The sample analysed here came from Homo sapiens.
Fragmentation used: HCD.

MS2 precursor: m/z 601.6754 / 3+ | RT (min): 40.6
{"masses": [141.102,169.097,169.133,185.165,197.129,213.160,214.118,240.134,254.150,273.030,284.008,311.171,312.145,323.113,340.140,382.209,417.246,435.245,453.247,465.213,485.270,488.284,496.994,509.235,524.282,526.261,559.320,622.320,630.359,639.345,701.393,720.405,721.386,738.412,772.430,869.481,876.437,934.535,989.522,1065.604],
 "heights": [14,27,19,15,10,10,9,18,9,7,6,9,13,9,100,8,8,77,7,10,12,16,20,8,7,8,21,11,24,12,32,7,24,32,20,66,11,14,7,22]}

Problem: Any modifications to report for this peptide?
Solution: Modifications to report: none.

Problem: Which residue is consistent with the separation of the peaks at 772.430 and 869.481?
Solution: The gap amounts to 97.051; the matching residue is proline (P) at residue mass 97.053.

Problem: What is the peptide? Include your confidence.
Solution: LVTGNPGVPVPAAAAAAAQK (secure, 99%)

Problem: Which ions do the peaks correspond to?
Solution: internal-PA-CO at 141.10, internal-PA at 169.10, internal-VP-CO at 169.13, a_2 at 185.17, internal-VP at 197.13, b_2 at 213.16, internal-AAA at 214.12, internal-PAA at 240.13, internal-PGV at 254.15, internal-PAAA at 311.17, internal-PAAAA at 382.21, y_4 at 417.25, y_10²⁺ at 435.25, internal-PAAAAA at 453.25, b_5 at 485.27, y_5 at 488.28, y_6 at 559.32, b_7-NH3 at 622.32, y_7 at 630.36, b_7 at 639.35, y_8 at 701.39, b_8-H2O at 720.41, b_8-NH3 at 721.39, b_8 at 738.41, y_9 at 772.43, y_10 at 869.48, b_10 at 934.54, y_12 at 1065.60

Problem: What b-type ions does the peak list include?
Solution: b2, b5, b7, b8 and b10.